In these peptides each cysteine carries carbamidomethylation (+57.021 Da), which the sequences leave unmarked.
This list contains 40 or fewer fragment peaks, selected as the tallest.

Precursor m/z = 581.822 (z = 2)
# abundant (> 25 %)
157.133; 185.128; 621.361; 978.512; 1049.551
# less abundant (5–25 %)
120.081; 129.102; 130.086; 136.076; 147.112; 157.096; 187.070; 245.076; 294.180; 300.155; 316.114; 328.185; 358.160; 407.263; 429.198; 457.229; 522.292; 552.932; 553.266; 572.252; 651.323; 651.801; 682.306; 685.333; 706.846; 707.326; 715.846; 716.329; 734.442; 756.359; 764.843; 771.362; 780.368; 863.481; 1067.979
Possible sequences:
1) LADELVDLFK (confident)
Elemental formula: C54H87N11O17
Calculated mass: 1161.6281 Da
Matched intensity: 74%
Bonds covered: 9 of 9
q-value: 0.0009
Interpreted peaks: 157.133 is a2+, 978.512 is y8+, 1049.551 is y9+, 185.128 is b2+, 621.361 is y5+, 522.292 is y4+, 734.442 is y6+, 407.263 is y3+, 245.076 is internal DE, 147.112 is y1+, 863.481 is y7+, 300.155 is b3+, 120.081 is imm(F), 358.160 is internal DEL, 294.180 is y2+, 429.198 is b4+, 130.086 is y1-NH3+, 129.102 is y1-H2O+, 328.185 is internal LVD, 316.114 is internal ADE, 457.229 is internal DELV, 187.070 is internal AD

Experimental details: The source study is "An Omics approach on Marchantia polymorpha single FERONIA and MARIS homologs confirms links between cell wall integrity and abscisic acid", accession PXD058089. Sample organism: Marchantia polymorpha. The sample: run type: fraction series; material: thallus with rhizoids; pooled conditions: Tak-1, Tak-2, Mpfer-1, Mpmri-1; extract: strong cation exchange fractionation; fraction: SCX fraction 6. The digestion used trypsin. Which instrument and fragmentation? Q Exactive Plus and HCD.